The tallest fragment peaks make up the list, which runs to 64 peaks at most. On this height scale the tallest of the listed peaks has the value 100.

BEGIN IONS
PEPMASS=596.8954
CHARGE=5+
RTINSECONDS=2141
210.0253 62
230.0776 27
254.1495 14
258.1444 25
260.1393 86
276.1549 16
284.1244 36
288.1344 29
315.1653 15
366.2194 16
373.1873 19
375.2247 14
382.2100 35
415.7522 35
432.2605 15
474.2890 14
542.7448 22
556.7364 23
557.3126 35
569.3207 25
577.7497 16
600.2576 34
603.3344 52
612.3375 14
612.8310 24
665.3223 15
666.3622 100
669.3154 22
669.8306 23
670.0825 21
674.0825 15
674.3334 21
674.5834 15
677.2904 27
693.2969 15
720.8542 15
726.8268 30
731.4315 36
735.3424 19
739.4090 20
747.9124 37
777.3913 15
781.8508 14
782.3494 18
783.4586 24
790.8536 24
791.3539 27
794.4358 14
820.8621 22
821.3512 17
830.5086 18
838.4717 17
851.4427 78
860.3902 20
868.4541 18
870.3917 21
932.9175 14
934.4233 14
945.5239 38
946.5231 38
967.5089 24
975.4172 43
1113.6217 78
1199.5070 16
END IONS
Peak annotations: 276.1549: y2, 375.2247: y3, 474.2890: y4, 603.3344: y5, 731.4315: y6, 366.2194: y6++, 830.5086: y7, 415.7522: y7++, 945.5239: y8, 1113.6217: y10, 557.3126: y10++, 747.9124: y14++, 288.1344: b2, 820.8621: b14++, 870.3917: b15++, 934.4233: b16++, 258.1444: y2-H2O, 612.3375: y11-H2O++, 612.8310: y11-NH3++, 851.4427: y16-NH3++, 260.1393: a2, 254.1495: PGV internal, 284.1244: PAD internal, 382.2100: PGVQ internal, 946.5231: y8 isotope
Interpretation: TWDWRETGTEHSPGVQPADVKEVVEK [very strong]
Modifications: none | Calculated monoisotopic mass: 2979.4363 Da | Precursor mass error: +1.5 ppm | Explained intensity: 47% | Cleavages seen: 12 of 25 | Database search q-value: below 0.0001 | Source protein: Mth938 domain-containing protein (AAMDC, Q9H7C9) | Residues: 35-60 | Organism: Homo sapiens | Residues the ladder does not order: T1-W2, D3-S12, P13-G14, P17-A18, E25-K26

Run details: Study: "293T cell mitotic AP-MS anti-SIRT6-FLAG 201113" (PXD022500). The origin of the sample is Homo sapiens. Protein cleavage by trypsin. Spectra from Q Exactive HF, fragmentation method HCD.